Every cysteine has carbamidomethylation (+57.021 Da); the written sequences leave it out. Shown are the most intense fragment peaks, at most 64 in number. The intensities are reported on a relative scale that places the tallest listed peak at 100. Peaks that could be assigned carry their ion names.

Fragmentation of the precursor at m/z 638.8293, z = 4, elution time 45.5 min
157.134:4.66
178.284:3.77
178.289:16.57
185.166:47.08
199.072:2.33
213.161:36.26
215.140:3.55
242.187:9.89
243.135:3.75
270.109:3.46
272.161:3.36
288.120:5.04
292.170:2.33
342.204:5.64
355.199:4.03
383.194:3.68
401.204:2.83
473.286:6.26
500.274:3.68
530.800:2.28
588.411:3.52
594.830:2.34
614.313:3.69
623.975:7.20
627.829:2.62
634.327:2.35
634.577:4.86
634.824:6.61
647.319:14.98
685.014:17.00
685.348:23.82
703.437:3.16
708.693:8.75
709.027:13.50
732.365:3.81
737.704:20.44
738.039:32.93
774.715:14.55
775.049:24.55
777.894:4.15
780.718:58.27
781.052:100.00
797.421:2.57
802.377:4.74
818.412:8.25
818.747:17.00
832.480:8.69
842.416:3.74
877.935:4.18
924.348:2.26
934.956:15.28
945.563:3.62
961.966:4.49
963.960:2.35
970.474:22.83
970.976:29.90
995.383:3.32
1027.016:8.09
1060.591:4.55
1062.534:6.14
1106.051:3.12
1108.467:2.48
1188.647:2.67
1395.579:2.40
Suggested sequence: unknown
Precursor neutral mass: 2551.288 Da

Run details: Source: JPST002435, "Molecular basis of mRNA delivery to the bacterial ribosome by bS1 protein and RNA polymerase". The biological source of the sample is Escherichia coli. Experimental condition: fraction: peptide SEC fraction 7. Proteins were cut into peptides with trypsin. Fragmentation: HCD; instrument: Orbitrap Fusion Lumos.